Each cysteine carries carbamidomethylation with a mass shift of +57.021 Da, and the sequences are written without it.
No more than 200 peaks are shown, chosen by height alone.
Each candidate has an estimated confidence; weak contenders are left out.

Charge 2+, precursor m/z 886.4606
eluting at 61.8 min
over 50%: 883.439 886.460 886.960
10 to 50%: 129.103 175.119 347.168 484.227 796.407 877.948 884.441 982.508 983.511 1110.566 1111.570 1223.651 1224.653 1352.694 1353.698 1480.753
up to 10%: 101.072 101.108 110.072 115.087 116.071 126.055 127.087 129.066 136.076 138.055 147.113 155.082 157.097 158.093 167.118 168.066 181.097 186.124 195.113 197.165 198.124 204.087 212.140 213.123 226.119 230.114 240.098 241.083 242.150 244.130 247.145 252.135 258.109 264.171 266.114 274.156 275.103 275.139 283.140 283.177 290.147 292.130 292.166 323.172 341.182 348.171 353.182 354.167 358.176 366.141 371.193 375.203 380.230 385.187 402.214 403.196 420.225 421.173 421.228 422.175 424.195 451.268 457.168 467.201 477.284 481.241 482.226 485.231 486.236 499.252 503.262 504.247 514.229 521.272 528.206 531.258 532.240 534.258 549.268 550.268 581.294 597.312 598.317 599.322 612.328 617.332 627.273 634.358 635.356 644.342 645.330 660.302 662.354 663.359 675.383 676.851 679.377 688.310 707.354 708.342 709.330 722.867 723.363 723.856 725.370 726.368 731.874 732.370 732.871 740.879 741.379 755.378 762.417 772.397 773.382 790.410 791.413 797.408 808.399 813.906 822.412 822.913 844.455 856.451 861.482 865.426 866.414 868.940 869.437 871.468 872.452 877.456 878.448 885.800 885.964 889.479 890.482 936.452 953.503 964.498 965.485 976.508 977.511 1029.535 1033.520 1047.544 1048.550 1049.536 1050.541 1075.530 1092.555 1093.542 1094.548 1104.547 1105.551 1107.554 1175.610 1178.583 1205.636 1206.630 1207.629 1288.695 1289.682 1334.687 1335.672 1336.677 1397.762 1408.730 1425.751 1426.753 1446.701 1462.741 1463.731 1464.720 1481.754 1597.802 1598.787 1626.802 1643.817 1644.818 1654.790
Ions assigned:
  101.07 immonium Q
  101.11 a1
  110.07 immonium H
  136.08 immonium Y
  158.09 y1-NH3
  175.12 y1
  230.11 int(QE-CO)
  240.10 int(QE-H2O)
  242.15 int(LQ)
  258.11 int(QE)
  264.17 a2
  274.16 b2-H2O
  275.14 b2-NH3
  290.15 y2
  292.13 int(YQ)
  292.17 b2
  347.17 y3
  348.17 y3 13C
  353.18 int(QEL-H2O)
  371.19 int(QEL)
  402.21 b3-H2O
  403.20 b3-NH3
  420.23 b3
  421.17 int(YQE)
  421.23 b3 13C
  422.18 int(YQE) 13C
  467.20 y4-NH3
  484.23 y4
  485.23 y4 13C
  499.25 int(QELQ)
  521.27 a4
  531.26 b4-H2O
  532.24 b4-NH3
  534.26 int(YQEL)
  549.27 b4
  550.27 b4 13C
  597.31 y5
  598.32 y5 13C
  599.32 y5 13C2
  612.33 y11++
  634.36 a5
  635.36 a5 13C
  644.34 b5-H2O
  645.33 b5-NH3
  662.35 b5
  663.36 b5 13C
  676.85 y12++
  707.35 y6-H2O
  708.34 y6-NH3
  725.37 y6
  726.37 y6 13C
  731.87 y13-H2O++
  732.37 y13-NH3++
  732.87 y13-NH3++ 13C
  740.88 y13++
  741.38 y13++ 13C
  762.42 a6
  772.40 b6-H2O
  773.38 b6-NH3
  790.41 b6
  791.41 b6 13C
  796.41 y7
  797.41 y7 13C
  813.91 y14-NH3++
  822.41 y14++
  822.91 y14++ 13C
  861.48 a7
  865.43 y8-H2O
  866.41 y8-NH3
  871.47 b7-H2O
  872.45 b7-NH3
  877.46 p-H2O++
  877.95 p-NH3++
  878.45 p-NH3++ 13C
  883.44 y8
  884.44 y8 13C
  886.46 p++
  886.96 p++ 13C
  889.48 b7
  890.48 b7 13C
  964.50 y9-H2O
  965.49 y9-NH3
  976.51 b8
  977.51 b8 13C
  982.51 y9
  983.51 y9 13C
  1029.54 b9-H2O
  1047.54 b9
  1048.55 b9 13C
  1092.56 y10-H2O
  1093.54 y10-NH3
  1094.55 y10-NH3 13C
  1110.57 y10
  1111.57 y10 13C
  1175.61 b10
  1205.64 y11-H2O
  1206.63 y11-NH3
  1207.63 y11-NH3 13C
  1223.65 y11
  1224.65 y11 13C
  1288.70 b11
  1334.69 y12-H2O
  1335.67 y12-NH3
  1336.68 y12-NH3 13C
  1352.69 y12
  1353.70 y12 13C
  1397.76 a12
  1408.73 b12-NH3
  1425.75 b12
  1426.75 b12 13C
  1462.74 y13-H2O
  1463.73 y13-NH3
  1480.75 y13
  1481.75 y13 13C
  1597.80 b14
  1626.80 y14-NH3
  1643.82 y14
  1644.82 y14 13C
Top hit: KYQELQVSAQLHGDR - very strong
Mods: none
Elemental formula: C76H122N24O25
Monoisotopic mass: 1770.9013 Da
Explained intensity: 83%
Species: Homo sapiens
Precursor neutral mass: 1770.907 Da
Residues whose order the peaks leave open: none

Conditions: Organism of origin: Homo sapiens. Experimental condition: material: stimulated saliva; extract: LysC and trypsin digest; method: nano-LC C18 reversed phase, Q Exactive HF, top12 DDA HCD. Dissociation method: HCD.